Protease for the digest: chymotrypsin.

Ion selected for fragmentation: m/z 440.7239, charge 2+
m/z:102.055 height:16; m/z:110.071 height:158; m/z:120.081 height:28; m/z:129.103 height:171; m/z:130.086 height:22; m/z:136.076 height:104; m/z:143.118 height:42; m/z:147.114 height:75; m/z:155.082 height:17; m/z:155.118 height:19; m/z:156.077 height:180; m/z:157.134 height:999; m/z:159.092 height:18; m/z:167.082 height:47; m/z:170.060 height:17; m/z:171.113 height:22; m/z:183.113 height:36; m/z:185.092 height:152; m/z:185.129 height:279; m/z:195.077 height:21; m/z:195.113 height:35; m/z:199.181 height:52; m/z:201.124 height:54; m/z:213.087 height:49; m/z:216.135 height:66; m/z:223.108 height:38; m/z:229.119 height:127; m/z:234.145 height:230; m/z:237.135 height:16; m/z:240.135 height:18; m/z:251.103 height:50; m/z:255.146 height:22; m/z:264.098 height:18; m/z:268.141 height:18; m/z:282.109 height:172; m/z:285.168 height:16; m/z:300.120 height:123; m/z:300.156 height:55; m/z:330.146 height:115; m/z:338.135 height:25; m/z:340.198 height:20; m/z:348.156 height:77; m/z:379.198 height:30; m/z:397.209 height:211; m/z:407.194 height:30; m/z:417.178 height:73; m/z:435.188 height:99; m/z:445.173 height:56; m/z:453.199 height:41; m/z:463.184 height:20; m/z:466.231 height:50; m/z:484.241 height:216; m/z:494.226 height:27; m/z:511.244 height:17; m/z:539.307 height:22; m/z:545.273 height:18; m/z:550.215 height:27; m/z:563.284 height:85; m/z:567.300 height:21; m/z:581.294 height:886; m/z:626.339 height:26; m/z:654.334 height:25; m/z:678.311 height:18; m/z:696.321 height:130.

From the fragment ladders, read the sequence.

Neutral precursor mass: 879.433 Da, from m/z 440.7239 at charge 2+.

y ladder (C-terminus first), start = water + proton (19.018):
y1 147.114: +128.096 = K
y2 234.145: +87.031 = S
y? 581.294: +347.149 = a gap, left open
y? 696.321: +115.027 = D
From the end of the y ladder to the whole peptide (MH+): 184.12 = possibly A + L/I (order not shown)

With a proton (1.007) as the starting point, the b ladder from the N-terminus reads:
b2 185.129: +184.122 = possibly A + L/I (order not shown)
b3 300.156: +115.027 = D
b4 397.209: +97.053 = P
b5 484.241: +87.032 = S
From the last b ion to the whole peptide (MH+ - H2O): 378.19 = a gap, left open

Given the precursor mass, the b ion at 484.241 and the y ion at 234.145 break bonds that are 163.06 apart: Y

What the steps support is <184.122>DPSYSK; they leave the rest open.

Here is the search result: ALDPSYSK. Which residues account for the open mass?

184.122: AL, 184.121 by calculation
Total: 879.434 Da calculated, 879.433 Da from the precursor.

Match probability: 99%
What each peak is:
a2: 157.134
y5: 581.294
b2: 185.129
y2: 234.145
b5: 484.241
b4: 397.209
int(DPS-H2O): 282.109
y1-H2O: 129.103
int(PS): 185.092
y6: 696.321
int(LD): 229.119
int(DPS): 300.120
int(PSY-H2O): 330.146
immonium Y: 136.076
int(PSYS): 435.188
y5-H2O: 563.284
int(PSY): 348.156
y1: 147.114
y2-H2O: 216.135
b3: 300.156
int(LD-CO): 201.124
b5-H2O: 466.231
int(SY): 251.103
int(DP): 213.087
int(PS-H2O): 167.082
int(SY-CO): 223.108
b4-H2O: 379.198
int(SYS): 338.135
y1-NH3: 130.086
int(DPSY): 463.184
y6-H2O: 678.311